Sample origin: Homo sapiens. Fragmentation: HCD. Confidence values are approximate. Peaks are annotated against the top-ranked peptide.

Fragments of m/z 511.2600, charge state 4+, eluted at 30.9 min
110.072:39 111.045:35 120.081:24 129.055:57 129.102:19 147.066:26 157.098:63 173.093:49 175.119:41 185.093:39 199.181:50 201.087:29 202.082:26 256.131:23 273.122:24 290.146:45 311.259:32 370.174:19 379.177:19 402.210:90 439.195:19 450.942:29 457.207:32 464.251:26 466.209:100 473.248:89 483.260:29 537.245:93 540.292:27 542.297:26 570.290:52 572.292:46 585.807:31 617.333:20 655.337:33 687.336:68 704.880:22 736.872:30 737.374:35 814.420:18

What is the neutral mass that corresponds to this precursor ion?
Multiplying (m/z − 1.00728) by 4 gives a neutral mass of 2041.011 Da.

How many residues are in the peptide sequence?
Residue count: 19.

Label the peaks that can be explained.
175.119 (y1); 379.177 (y3); 466.209 (y4); 537.245 (y5); 572.292 (y10^2); 687.336 (y12^2); 736.872 (y13^2); 185.093 (b2); 256.131 (b3); 457.207 (b5); 570.290 (b6); 402.210 (y4-CH4SO); 473.248 (y5-CH4SO); 814.420 (y8-CH4SO); 540.292 (y10-CH4SO^2); 655.337 (y12-CH4SO^2); 439.195 (b5-H2O); 157.098 (a2); 542.297 (a6); 202.082 (int SN); 273.122 (int ASN); 370.174 (int PASN); 483.260 (int PASNI); 110.072 (imm H); 737.374 (y13^2 isotope)

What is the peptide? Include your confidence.
SPASNIVTEHKNNLASGM[+15.9949]R [almost certain]